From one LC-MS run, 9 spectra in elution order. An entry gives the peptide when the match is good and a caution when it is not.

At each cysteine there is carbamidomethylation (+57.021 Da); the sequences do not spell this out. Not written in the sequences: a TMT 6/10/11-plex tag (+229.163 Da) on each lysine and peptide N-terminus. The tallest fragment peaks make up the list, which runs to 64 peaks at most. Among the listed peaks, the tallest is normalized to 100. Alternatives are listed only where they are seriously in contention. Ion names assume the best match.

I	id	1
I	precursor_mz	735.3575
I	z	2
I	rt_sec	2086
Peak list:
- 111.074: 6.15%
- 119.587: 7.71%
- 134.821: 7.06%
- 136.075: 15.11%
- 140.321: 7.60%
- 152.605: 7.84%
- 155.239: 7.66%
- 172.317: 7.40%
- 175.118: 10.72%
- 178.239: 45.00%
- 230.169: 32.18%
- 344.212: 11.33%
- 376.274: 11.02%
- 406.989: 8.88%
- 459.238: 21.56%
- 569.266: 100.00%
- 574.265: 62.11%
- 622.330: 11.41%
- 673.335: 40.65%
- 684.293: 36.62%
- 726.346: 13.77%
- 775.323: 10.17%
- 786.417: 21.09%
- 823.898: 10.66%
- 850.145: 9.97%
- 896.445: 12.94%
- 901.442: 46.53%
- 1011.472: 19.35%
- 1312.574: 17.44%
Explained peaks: 175.12 y1; 569.27 y5; 684.29 y6; 896.45 y8; 1011.47 y9; 344.21 b1; 459.24 b2; 574.27 b3; 673.34 b4; 786.42 b5; 901.44 b6; 726.35 precursor-H2O²⁺; 136.08 immonium Y; 230.17 cleaved tag
Candidates, best first:
- NDDVIN[Deamidated]SSGYR	near certain
Chemical formula: C58[13C]4H97N16[15N]O24
Calculated monoisotopic mass: 1468.6997 Da
Bonds covered: 7 of 10
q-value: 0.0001
Precursor neutral mass: 1468.700 Da

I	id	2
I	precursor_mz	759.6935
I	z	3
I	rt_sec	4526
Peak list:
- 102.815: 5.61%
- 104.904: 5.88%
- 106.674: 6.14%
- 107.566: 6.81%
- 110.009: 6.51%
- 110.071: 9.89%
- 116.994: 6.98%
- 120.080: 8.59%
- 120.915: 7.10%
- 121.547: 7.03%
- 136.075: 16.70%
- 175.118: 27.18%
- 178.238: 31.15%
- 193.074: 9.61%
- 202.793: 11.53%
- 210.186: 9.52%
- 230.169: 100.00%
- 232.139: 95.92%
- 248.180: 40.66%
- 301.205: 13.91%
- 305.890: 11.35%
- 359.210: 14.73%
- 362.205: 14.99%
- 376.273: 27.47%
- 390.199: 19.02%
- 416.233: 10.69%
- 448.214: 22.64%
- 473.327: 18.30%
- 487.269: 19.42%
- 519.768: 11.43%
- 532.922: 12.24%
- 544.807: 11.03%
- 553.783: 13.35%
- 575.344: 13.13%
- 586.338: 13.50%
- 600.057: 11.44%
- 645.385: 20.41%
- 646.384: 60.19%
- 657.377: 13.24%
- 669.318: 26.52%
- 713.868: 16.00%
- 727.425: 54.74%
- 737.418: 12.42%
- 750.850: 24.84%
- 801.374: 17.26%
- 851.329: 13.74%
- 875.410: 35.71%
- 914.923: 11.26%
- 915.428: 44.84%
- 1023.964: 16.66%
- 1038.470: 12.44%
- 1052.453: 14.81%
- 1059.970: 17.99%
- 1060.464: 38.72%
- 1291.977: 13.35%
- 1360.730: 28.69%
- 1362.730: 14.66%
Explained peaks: 175.12 y1; 232.14 y2; 448.21 y4; 713.87 y10²⁺; 390.20 b1; 851.33 b4; 669.32 b6²⁺; 750.85 b7²⁺; 801.37 b8²⁺; 915.43 b10²⁺; 1052.45 y9-NH3; 362.21 a1; 136.08 immonium Y; 230.17 cleaved tag
Candidates, best first:
- CWCDKEYTLDTN[Deamidated]GR	very likely
Chemical formula: C91[13C]8H151N23[15N]2O32S2
Calculated monoisotopic mass: 2276.0607 Da
Bonds covered: 8 of 13
Precursor neutral mass: 2276.059 Da

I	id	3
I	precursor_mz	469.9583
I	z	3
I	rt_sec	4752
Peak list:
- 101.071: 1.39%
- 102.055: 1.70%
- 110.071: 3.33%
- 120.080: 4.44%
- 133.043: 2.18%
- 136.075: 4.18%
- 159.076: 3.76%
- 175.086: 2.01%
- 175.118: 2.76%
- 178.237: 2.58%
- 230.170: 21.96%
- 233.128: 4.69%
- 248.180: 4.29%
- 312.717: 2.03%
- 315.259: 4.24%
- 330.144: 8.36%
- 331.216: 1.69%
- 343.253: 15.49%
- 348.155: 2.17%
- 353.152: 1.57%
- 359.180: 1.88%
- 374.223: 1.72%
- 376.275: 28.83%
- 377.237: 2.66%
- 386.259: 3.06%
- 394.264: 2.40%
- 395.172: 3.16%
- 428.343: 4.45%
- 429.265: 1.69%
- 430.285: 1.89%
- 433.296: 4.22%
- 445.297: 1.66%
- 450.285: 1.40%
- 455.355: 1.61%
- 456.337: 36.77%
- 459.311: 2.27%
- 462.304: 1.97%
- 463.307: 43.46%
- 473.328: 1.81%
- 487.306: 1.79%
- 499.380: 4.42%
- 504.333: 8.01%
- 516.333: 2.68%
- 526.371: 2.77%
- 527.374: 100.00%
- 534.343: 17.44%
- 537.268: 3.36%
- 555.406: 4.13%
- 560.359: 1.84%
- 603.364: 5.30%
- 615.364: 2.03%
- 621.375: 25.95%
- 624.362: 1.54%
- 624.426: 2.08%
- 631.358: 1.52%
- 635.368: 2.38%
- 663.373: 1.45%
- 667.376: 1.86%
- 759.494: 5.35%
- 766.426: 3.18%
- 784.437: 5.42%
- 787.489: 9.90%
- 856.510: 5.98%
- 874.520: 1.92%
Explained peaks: 376.28 y1; 463.31 y2; 534.34 y3; 621.38 y4; 784.44 y5; 343.25 b1; 456.34 b2; 527.37 b3; 624.43 b4; 787.49 b5; 874.52 b6; 445.30 y2-H2O; 516.33 y3-H2O; 603.36 y4-H2O; 766.43 y5-H2O; 856.51 b6-H2O; 315.26 a1; 428.34 a2; 499.38 a3; 759.49 a5; 159.08 internal SA; 330.14 internal PYS-H2O; 348.16 internal PYS; 136.08 immonium Y; 230.17 cleaved tag
Candidates, best first:
- LIAPYSASK	near certain
Chemical formula: C60[13C]8H112N12[15N]2O17
Calculated monoisotopic mass: 1406.8539 Da
Bonds covered: 8 of 8
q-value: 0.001
Precursor neutral mass: 1406.853 Da

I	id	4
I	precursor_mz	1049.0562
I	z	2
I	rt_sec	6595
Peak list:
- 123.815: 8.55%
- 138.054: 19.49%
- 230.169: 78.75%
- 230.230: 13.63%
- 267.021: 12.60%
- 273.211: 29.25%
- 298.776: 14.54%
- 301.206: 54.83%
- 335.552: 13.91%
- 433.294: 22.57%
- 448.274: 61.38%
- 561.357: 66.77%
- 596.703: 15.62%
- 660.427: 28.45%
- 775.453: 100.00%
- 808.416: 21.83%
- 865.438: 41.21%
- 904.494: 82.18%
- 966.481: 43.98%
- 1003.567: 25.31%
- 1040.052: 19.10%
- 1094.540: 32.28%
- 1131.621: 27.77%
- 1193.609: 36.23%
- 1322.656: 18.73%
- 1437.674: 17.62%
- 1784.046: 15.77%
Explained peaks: 433.29 y2; 808.42 y6; 865.44 y7; 966.48 y8; 1094.54 y9; 1193.61 y10; 1322.66 y11; 1437.67 y12; 301.21 b1; 448.27 b2; 561.36 b3; 660.43 b4; 775.45 b5; 904.49 b6; 1003.57 b7; 1131.62 b8; 273.21 a1; 1040.05 precursor-H2O²⁺; 230.17 cleaved tag
Candidates, best first:
- AFLVDEVQTGGGCTGK	near certain
Chemical formula: C85[13C]8H151N21[15N]2O29S
Calculated monoisotopic mass: 2096.0978 Da
Bonds covered: 11 of 15
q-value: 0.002
Precursor neutral mass: 2096.098 Da

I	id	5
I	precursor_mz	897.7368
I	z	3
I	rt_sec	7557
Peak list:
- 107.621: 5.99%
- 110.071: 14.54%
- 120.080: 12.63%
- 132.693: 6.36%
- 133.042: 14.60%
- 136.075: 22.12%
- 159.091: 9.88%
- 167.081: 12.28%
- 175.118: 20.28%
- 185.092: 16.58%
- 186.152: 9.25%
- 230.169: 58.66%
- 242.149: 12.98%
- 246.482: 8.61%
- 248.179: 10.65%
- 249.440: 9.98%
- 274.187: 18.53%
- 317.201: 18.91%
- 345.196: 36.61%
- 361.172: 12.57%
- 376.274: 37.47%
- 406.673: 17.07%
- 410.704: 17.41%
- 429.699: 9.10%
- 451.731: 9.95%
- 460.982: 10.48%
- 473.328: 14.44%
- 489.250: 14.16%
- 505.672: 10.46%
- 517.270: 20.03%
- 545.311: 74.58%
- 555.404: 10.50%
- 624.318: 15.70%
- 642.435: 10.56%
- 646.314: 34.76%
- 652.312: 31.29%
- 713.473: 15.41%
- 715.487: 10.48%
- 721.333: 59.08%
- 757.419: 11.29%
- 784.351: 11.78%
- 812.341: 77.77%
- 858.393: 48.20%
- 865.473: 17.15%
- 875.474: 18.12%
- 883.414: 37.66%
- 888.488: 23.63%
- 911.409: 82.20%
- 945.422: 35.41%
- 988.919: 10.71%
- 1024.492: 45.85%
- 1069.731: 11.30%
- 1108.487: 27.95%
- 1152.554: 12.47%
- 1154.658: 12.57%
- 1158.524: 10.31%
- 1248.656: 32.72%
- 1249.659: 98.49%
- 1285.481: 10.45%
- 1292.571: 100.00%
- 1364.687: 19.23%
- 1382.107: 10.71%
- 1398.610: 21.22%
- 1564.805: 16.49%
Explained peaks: 175.12 y1; 274.19 y2; 517.27 y4; 646.31 y5; 858.39 y7; 429.70 y7²⁺; 945.42 y8; 1108.49 y9; 1292.57 y11; 345.20 b1; 489.25 b3; 652.31 b4; 812.34 b5; 911.41 b6; 1024.49 b7; 1152.55 b8; 1398.61 b10; 317.20 a1; 624.32 a4; 784.35 a5; 883.41 a6; 167.08 internal PS-H2O; 185.09 internal PS; 242.15 internal LQ; 133.04 immonium C(cam); 136.08 immonium Y; 230.17 cleaved tag
Candidates, best first:
- N[Deamidated]GSYCVLQMDPSYSPDENEVR via the M+1 peak	likely
Precursor neutral mass: 2690.189 Da (M+1 peak)

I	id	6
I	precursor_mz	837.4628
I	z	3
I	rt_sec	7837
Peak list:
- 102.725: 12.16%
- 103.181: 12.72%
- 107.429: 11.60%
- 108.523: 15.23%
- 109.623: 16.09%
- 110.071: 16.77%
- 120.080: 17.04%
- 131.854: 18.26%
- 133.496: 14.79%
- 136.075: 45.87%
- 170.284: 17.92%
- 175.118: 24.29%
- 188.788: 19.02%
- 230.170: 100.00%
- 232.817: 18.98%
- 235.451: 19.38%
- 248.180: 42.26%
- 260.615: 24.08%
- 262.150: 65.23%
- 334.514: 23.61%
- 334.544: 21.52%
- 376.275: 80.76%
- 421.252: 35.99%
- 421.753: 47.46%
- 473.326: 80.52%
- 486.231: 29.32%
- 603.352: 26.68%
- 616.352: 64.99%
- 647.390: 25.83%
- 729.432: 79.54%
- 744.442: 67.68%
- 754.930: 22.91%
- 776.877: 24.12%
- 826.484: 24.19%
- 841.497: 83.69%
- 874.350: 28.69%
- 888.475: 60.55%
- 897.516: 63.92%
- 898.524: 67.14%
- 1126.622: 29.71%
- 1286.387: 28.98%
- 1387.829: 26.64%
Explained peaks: 376.28 y1; 473.33 y2; 647.39 y4; 744.44 y5; 841.50 y6; 421.25 y6²⁺; 1126.62 y9; 616.35 b4; 729.43 b5; 826.48 b6; 897.52 b7; 486.23 internal PGPFS; 120.08 immonium F; 230.17 cleaved tag; 421.75 y6²⁺ isotope; 898.52 b7 isotope
Candidates, best first:
- SGLELPAPGPFSPTSPPSSPK via the M+2 peak	near certain
Chemical formula: C109[13C]8H184N24[15N]2O34
Calculated monoisotopic mass: 2507.3677 Da
Bonds covered: 10 of 20
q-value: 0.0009
Precursor neutral mass: 2509.367 Da (M+2 peak)

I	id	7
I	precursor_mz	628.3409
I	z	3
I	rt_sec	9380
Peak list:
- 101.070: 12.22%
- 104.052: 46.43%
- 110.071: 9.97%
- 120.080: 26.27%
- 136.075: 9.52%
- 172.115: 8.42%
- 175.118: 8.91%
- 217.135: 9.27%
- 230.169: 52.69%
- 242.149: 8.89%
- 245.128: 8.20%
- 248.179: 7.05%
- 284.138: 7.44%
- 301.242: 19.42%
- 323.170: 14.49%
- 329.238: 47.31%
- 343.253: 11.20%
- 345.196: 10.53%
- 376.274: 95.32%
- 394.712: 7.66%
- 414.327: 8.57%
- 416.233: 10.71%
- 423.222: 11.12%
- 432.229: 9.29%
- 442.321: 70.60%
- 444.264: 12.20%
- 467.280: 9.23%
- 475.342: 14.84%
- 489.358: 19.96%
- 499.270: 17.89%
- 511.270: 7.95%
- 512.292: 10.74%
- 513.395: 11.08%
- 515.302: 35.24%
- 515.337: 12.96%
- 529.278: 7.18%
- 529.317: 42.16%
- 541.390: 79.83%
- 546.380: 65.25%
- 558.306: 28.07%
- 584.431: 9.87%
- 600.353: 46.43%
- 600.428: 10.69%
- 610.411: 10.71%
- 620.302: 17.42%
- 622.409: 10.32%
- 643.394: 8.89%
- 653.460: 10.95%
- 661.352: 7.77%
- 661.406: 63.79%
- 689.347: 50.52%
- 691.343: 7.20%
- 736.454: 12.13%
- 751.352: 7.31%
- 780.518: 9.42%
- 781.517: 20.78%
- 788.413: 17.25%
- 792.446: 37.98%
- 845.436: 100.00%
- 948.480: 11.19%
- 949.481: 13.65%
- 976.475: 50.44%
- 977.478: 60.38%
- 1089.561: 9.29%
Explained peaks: 376.27 y1; 489.36 y2; 546.38 y3; 661.41 y4; 792.45 y5; 329.24 b1; 444.26 b2; 558.31 b3; 689.35 b4; 788.41 b5; 845.44 b6; 976.48 b7; 1089.56 b8; 643.39 y4-H2O; 301.24 a1; 661.35 a4; 948.48 a7; 104.05 immonium M; 230.17 cleaved tag; 949.48 a7 isotope; 977.48 b7 isotope
Candidates, best first:
- VDNMVGMLMDGLK via the M+2 peak	near certain
Chemical formula: C75[13C]8H143N17[15N]2O23S3
Calculated monoisotopic mass: 1879.9975 Da
Bonds covered: 12 of 12
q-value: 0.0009
Precursor neutral mass: 1882.001 Da (M+2 peak)

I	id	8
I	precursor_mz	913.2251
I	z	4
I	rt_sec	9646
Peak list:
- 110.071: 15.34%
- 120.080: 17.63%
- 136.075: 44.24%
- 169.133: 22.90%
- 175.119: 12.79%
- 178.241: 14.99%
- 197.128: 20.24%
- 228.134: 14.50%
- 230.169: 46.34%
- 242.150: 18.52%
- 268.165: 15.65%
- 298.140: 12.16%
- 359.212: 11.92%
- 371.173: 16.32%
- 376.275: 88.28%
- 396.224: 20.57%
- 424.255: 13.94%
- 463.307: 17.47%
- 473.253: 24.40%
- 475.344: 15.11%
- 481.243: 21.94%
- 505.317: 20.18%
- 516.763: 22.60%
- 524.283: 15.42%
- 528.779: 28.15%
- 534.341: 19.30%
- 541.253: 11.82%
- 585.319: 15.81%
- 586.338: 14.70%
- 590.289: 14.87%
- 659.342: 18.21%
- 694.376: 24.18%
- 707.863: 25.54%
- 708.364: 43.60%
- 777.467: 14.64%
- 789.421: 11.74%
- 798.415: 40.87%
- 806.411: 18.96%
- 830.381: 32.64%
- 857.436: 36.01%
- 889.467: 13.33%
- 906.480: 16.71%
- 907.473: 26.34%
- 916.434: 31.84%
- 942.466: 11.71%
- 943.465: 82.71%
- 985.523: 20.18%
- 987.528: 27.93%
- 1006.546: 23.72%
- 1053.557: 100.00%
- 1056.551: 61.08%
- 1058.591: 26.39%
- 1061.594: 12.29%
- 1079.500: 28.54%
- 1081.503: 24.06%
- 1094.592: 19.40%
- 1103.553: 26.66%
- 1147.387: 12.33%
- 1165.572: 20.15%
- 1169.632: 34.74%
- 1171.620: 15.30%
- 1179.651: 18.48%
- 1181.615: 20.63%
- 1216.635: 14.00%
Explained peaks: 376.28 y1; 463.31 y2; 534.34 y3; 694.38 y4; 857.44 y5; 1053.56 y7; 1181.62 y8; 359.21 b1; 473.25 b2; 830.38 b7; 943.47 b8; 1056.55 b9; 1169.63 b10; 228.13 internal GGI; 242.15 internal LAG; 268.17 internal PVA; 396.22 internal PVAQ; 524.28 internal PVAQQ; 136.08 immonium Y; 230.17 cleaved tag
Candidates, best first:
- Q[Deamidated]NGGEGGIIINMSSLAGLMPVAQQPVYCASK	toss-up
- QN[Deamidated]GGEGGIIINMSSLAGLMPVAQQPVYCASK	toss-up
The peaks do not settle the modification site.
Precursor neutral mass: 3648.871 Da

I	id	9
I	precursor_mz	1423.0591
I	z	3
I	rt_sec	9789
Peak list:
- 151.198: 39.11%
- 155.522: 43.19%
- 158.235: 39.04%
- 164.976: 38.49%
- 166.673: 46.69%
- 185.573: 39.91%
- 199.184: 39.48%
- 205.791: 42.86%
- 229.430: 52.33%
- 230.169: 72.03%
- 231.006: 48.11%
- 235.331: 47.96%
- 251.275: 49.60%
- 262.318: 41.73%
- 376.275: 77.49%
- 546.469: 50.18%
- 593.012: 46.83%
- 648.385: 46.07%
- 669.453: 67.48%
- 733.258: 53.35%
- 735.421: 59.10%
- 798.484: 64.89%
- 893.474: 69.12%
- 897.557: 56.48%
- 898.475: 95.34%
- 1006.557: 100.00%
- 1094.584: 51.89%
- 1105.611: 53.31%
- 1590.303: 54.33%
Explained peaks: 376.28 y1; 648.39 y4; 735.42 y5; 898.48 y6; 893.47 b5; 1006.56 b6; 230.17 cleaved tag
Candidates, best first:
- YNCLLLVDSVASLCGTPIYMDQQGIDVLYSGSQK via the M+1 peak	toss-up
Precursor neutral mass: 4266.155 Da (M+1 peak)

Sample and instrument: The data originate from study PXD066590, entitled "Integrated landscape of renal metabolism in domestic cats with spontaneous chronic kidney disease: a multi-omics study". The sample originates from Felis catus. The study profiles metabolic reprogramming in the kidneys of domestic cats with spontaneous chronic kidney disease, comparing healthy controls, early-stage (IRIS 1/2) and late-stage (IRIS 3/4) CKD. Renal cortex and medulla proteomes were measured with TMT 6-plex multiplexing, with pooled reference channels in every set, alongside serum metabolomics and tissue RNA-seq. For digestion, trypsin was used. Instrument = Orbitrap Fusion Lumos.